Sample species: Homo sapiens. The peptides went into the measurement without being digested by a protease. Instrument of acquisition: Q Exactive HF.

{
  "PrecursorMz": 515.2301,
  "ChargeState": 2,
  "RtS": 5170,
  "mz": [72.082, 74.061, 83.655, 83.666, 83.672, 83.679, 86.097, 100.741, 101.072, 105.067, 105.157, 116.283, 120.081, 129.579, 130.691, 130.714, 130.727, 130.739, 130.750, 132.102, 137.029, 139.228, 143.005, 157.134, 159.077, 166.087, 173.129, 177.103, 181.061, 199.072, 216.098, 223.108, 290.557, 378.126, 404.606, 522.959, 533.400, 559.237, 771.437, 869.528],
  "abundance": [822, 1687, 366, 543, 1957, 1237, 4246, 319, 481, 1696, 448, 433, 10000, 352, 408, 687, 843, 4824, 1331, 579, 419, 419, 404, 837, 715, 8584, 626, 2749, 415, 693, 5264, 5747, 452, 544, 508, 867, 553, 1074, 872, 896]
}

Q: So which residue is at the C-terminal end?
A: It is phenylalanine (F).

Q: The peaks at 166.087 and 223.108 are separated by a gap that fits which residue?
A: The step is 57.021; glycine (G) has residue mass 57.021 and matches it.

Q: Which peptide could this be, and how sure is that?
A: SQIDDFTGF, high, 99%

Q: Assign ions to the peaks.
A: y1 +F (166.087), y2 +G (223.108), b2 +SQ (216.098), b5 +IDD (559.237), b2-NH3 (199.072), internal-TG (159.077), T immonium (74.061), L/I immonium (86.097), Q immonium (101.072), F immonium (120.081)

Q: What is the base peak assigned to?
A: Ion F immonium is the peak at m/z 120.081: the immonium ion of phenylalanine.

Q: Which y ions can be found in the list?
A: y1 and y2.